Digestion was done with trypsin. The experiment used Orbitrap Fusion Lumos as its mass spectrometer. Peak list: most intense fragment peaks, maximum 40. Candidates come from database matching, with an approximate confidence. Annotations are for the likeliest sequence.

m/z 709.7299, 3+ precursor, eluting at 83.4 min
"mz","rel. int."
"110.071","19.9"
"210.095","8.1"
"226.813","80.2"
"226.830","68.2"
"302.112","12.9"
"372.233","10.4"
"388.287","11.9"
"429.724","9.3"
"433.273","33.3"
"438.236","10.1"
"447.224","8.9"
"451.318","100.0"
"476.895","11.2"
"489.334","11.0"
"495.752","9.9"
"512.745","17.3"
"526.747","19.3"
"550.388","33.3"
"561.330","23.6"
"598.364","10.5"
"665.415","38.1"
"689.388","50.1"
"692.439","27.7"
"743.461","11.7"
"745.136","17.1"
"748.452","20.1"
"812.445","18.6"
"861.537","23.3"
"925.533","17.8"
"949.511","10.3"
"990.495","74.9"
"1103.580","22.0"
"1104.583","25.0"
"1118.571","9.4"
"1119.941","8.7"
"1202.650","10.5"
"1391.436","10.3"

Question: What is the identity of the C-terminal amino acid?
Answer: Lysine, K.

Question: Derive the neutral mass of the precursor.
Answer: Multiplying (m/z − 1.00728) by 3 gives a neutral mass of 2126.168 Da.

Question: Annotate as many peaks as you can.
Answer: 451.32 y1 +K(tmtpro); 550.39 y2 +V; 665.42 y3 +D; 812.45 y4 +M(ox); 925.53 y5 +L; 433.27 b1 +(tmtpro)-Q; 561.33 b2 +Q; 689.39 b3 +Q; 990.50 b5 +WD; 1103.58 b6 +L; 1202.65 b7 +V; 748.45 y4-CH4SO; 861.54 y5-CH4SO; 302.11 WD internal; 1104.58 b6 isotope

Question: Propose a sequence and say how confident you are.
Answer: (tmtpro)-QQQWDLVLM(ox)DVK(tmtpro) - 0.99

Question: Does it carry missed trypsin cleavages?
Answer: No missed cleavages.

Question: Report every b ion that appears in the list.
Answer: b1, b2, b3, b5, b6 and b7.

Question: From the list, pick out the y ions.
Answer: y1, y2, y3, y4 and y5.